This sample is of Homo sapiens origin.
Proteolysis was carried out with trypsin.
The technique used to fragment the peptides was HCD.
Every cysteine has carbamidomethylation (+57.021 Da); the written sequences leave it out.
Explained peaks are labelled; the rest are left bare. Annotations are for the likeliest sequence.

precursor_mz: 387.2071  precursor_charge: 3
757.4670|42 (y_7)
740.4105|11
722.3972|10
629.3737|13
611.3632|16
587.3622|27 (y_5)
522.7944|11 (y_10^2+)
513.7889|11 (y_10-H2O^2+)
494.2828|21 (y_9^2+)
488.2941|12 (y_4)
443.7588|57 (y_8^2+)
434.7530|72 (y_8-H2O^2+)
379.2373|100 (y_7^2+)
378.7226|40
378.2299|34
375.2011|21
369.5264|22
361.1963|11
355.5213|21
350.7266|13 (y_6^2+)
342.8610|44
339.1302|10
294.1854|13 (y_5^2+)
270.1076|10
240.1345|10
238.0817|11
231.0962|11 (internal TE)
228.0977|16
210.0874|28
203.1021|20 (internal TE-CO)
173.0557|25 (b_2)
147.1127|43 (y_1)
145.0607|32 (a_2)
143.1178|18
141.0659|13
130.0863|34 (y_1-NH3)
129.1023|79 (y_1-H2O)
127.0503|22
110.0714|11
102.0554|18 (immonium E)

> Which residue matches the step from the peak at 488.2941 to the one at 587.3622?
Subtraction gives 99.0681, which matches the residue mass of valine (V) (99.0684).

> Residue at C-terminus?
The residue is lysine (K).

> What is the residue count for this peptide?
It contains 11 residues.

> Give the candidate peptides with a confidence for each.
#1 DGTEGLVRGQK | high, 99%

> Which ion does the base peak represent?
The peak at m/z 379.2373 is the ion y_7^2+, which here means the last 7 residues (GLVRGQK), charge 2+.